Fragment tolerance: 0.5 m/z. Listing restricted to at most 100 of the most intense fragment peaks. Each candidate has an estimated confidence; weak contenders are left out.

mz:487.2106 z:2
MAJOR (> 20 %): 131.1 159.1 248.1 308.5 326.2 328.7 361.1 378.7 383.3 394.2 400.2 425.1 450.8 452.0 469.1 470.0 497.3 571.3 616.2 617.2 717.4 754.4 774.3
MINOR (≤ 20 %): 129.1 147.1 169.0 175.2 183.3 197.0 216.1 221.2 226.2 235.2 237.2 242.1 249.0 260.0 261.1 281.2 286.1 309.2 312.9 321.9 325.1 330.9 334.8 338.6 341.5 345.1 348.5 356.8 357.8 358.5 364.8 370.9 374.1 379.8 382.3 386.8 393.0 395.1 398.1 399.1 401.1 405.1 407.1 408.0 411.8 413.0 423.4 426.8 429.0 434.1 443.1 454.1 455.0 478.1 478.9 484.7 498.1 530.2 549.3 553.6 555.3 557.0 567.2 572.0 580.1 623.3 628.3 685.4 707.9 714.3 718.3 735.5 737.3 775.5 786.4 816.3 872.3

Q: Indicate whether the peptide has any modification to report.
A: Yes, it bears phosphorylation on S5.

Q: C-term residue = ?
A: Arginine, i.e. R.

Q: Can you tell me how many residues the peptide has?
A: Residue count: 8.

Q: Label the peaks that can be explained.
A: 175.2 y1 +R; 400.2 y3 +PQ; 567.2 y4 +S(+79.97); 714.3 y5 +F; 872.3 y7 +GT; 159.1 b2 +TG; 260.0 b3 +T; 407.1 b4 +F; 469.1 y4-98; 616.2 y5-98; 717.4 y6-98; 774.3 y7-98; 242.1 b3-18; 131.1 a2; 478.1 parent-18^2+; 401.1 y3 13C; 617.2 y5-98 13C; 718.3 y6-98 13C

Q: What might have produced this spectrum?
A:
1. TGTFS(+79.97)PQR (prob. 99%)

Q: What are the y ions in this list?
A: y1, y3, y4, y5 and y7.

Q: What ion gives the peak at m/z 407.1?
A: For m/z 407.1, the assignment is b4: the first 4 residues (TGTF), charge 1+.

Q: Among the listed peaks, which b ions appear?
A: b2, b3 and b4.